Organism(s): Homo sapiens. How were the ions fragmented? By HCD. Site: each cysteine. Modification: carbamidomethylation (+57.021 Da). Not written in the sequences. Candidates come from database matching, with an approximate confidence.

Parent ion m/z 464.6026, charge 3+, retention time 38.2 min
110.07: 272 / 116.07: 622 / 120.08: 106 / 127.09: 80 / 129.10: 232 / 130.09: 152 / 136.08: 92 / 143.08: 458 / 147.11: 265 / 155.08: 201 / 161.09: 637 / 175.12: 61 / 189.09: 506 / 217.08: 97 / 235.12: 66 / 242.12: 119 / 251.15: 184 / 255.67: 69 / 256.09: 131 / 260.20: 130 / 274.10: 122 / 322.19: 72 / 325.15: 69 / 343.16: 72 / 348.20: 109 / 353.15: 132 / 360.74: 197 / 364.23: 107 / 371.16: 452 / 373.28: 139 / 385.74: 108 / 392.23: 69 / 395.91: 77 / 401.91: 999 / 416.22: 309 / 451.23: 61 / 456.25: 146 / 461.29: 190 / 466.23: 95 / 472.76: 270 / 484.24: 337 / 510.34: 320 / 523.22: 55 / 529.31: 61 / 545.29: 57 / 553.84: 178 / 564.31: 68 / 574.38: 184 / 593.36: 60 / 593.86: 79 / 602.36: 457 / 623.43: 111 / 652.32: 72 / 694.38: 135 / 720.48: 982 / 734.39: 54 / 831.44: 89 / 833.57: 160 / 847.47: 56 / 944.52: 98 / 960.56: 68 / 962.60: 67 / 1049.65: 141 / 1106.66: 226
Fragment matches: 147.11 y1 +K, 260.20 y2 +I, 373.28 y3 +L, 510.34 y4 +H, 255.67 y4++, 623.43 y5 +L, 720.48 y6 +P, 360.74 y6++, 833.57 y7 +L, 962.60 y8 +E, 1049.65 y9 +S, 1106.66 y10 +G, 553.84 y10++, 602.36 y11++ +P, 401.91 y11+++, 189.09 b2 +ST, 343.16 b4 +PG, 129.10 y1-H2O, 130.09 y1-NH3, 593.36 y11-H2O++, 325.15 b4-H2O, 161.09 a2, 127.09 int(PG-CO), 155.08 int(PG), 217.08 int(SE), 242.12 int(PGS), 251.15 int(LH), 256.09 int(GSE-H2O), 274.10 int(GSE), 348.20 int(PLH), 364.23 int(LHL), 371.16 int(PGSE), 461.29 int(LPLH), 484.24 int(PGSEL), 574.38 int(PLHLI), 110.07 imm(H), 593.86 y11-H2O++ iso1
ID: STPGSELPLHLIK
Match confidence: 0.99
Could also be: none
Modifications: none
Calculated mass: 1390.7820 Da
Intensity explained: 71%
Bonds covered: 11 of 12
Protein: Cyclin-dependent kinase 3 (CDK3, Q00526)
Location: 93-105
Species: Homo sapiens
Precursor neutral mass: 1390.786 Da
Order taken from the database: S1-T2